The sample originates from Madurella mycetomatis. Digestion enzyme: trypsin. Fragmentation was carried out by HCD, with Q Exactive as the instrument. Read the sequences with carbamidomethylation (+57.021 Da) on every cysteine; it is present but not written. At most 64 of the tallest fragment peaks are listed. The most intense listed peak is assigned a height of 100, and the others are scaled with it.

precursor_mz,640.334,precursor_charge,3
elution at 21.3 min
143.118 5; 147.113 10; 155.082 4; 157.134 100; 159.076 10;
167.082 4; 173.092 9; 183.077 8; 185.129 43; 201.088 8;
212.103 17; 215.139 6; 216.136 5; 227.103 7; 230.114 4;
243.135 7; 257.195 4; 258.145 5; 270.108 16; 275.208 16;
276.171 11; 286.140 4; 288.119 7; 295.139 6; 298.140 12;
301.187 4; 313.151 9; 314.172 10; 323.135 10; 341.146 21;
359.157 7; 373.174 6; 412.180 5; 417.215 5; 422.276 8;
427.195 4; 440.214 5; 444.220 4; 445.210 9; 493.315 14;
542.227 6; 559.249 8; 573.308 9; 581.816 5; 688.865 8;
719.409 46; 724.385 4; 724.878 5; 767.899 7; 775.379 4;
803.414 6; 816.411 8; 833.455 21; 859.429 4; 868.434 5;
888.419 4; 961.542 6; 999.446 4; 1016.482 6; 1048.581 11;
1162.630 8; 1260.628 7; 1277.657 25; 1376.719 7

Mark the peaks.
y1 at 147.113 | a2 at 157.134 | AS internal at 159.076 | EA-CO internal at 173.092 | EA-H2O internal at 183.077 | b2 at 185.129 | EA internal at 201.088 | NP internal at 212.103 | LE-CO internal at 215.139 | SK internal at 216.136 | PE internal at 227.103 | ASA internal at 230.114 | LE internal at 243.135 | y2-H2O at 257.195 | SAV internal at 258.145 | EAS-H2O internal at 270.108 | y2 at 275.208 | FK internal at 276.171 | AVD internal at 286.140 | EAS internal at 288.119 | PEA internal at 298.140 | b3 at 314.172 | NPE-H2O internal at 323.135 | NPE internal at 341.146 | EASA internal at 359.157 | SAVD internal at 373.174 | y3 at 422.276 | NSKN internal at 444.220 | PEAF internal at 445.210 | y4 at 493.315 | y10-NH3++ at 573.308 | y10++ at 581.816 | y12++ at 688.865 | y6 at 719.409 | y13++ at 724.385 | y14++ at 767.899 | y15++ at 803.414 | y7 at 833.455 | y16-NH3++ at 859.429 | y8 at 961.542 | y9 at 1048.581 | y10 at 1162.630 | y11-NH3 at 1260.628 | y11 at 1277.657 | y12 at 1376.719

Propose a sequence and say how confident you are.
ALEASAVDNSKNPEAFKK
Posterior probability: 99%